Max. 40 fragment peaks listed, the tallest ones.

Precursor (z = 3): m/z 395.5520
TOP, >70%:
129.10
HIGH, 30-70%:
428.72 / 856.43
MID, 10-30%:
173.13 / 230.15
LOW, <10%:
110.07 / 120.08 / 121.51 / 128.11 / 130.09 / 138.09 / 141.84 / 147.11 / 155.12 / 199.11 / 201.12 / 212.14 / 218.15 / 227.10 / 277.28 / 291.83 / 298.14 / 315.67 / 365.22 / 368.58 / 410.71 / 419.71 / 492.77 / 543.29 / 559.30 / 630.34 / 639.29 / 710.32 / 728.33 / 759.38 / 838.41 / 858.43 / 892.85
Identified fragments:
147.11 y1
218.15 y2
365.22 y3
559.30 y5
630.34 y6
315.67 y6²⁺
759.38 y7
856.43 y8
428.72 y8²⁺
492.77 y9²⁺
543.29 y10²⁺
201.12 b2
129.10 y1-H2O
130.09 y1-NH3
838.41 y8-H2O
419.71 y8-H2O²⁺
173.13 a2
199.11 int(PE-CO)
212.14 int(TK-H2O)
227.10 int(PE)
230.15 int(TK)
298.14 int(PEA)
639.29 int(PEAGHF)
110.07 H immonium
120.08 F immonium
Match: VTKPEAGHFAK (confidence 99%)
PTMs: none
Precursor error: -0.7 ppm
Explained intensity: 92%
Neutral mass: 1183.634 Da
Order not fixed by the main ion series: G7-H8

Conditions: The proteins were cleaved with trypsin. The measurements were made on Q Exactive.